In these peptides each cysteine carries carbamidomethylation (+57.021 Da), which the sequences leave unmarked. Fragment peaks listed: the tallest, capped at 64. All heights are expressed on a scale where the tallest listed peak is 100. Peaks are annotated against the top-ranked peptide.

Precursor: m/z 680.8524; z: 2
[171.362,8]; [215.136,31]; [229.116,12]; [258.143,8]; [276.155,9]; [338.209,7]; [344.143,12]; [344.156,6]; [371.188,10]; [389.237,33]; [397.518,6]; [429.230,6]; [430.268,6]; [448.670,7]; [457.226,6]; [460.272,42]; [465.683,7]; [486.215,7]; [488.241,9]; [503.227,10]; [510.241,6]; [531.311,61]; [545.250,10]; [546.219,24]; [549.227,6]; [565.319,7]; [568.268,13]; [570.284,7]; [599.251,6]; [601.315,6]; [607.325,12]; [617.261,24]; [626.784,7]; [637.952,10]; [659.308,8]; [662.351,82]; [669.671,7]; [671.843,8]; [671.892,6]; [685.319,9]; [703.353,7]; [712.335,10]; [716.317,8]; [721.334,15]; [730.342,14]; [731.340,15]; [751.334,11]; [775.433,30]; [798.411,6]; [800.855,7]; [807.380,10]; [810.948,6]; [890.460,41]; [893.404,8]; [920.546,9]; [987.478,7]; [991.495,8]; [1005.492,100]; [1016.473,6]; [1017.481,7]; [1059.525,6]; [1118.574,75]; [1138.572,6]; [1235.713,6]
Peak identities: 1005.492 is y9, 662.351 is y6, 1118.574 is y10, 531.311 is y5, 460.272 is y4, 890.460 is y8, 389.237 is y3, 215.136 is a2, 775.433 is y7, 607.325 is y11-H2O++, 229.116 is int LD, 344.143 is int LDD, 276.155 is y2, 671.843 is parent-H2O++, 258.143 is y2-H2O, 338.209 is b3-H2O, 987.478 is y9-H2O, 457.226 is int ILDD
Potential peptides: {"EILDDLMAAIEK": "almost certain, 99%"}
PTMs: none | Molecular formula: C59H101N13O21S | Calculated monoisotopic mass: 1359.6956 Da | Precursor mass error: -3.9 ppm | Bond coverage: 9 of 11 | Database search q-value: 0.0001

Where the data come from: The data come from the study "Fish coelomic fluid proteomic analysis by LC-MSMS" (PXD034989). Cleaved with trypsin. Instrument for these spectra: timsTOF Pro.